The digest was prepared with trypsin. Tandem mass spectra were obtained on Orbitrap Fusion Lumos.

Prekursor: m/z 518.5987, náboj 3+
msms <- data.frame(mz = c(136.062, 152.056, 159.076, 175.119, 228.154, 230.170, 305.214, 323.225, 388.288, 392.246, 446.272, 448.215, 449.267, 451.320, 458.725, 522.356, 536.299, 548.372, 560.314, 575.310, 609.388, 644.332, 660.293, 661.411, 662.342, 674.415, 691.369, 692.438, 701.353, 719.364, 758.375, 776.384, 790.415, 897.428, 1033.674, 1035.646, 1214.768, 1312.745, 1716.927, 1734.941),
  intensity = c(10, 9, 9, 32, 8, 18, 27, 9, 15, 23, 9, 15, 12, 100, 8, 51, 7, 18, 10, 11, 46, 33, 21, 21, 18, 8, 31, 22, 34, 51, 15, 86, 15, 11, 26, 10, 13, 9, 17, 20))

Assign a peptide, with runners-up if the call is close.
[TMTpro]-SGSGS[Phospho]GGASAK[TMTpro]
How sure: strong
Competing matches: none

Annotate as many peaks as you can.
451.320 y1+, 522.356 y2+, 609.388 y3+, 392.246 b1+, 449.267 b2+, 536.299 b3+, 575.310 b4-H2O+, 662.342 b5-H3PO4+, 719.364 b6-H3PO4+, 776.384 b7-H3PO4+, 159.076 int. AS, 305.214 tag ion

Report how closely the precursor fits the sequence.
The theoretical m/z is 518.5987, which gives an error of 0.0 ppm.